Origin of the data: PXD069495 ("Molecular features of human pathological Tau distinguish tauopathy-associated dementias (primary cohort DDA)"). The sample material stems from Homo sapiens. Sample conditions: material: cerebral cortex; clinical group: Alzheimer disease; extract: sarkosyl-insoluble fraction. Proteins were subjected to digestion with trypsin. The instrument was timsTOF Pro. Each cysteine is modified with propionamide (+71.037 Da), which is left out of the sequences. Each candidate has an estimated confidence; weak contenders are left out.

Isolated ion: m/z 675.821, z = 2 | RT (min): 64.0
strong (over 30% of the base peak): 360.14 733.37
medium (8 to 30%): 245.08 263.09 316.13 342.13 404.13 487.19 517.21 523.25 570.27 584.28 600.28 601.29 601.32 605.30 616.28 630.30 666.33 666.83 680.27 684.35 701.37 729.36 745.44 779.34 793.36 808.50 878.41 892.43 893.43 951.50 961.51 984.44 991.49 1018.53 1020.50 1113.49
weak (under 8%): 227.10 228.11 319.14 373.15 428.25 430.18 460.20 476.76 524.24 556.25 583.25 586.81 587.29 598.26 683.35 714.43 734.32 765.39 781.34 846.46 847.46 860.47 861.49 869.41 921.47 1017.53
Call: VLCGGDIYVPED
Conf.: 85%
Not ruled out: none
PTMs: only the fixed ones
Molecular formula: C59H91N13O21S
Monoisotopic mass: 1349.6173 Da
Explained intensity: 28%
Backbone bonds with an ion: 5 of 11
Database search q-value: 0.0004
From protein: 4-trimethylaminobutyraldehyde dehydrogenase (ALDH9A1, P49189)
Location: 353-364
Organism: Homo sapiens
Residues whose order the peaks leave open: V1-D6, E11-D12
Fragment ions: {"y2": 263.09, "y3-H2O": 342.13, "y3": 360.14, "internal CGGD": 404.13, "b6-H2O": 598.26, "b6": 616.28, "a7": 701.37, "b7": 729.36, "b8": 892.43, "b9": 991.49}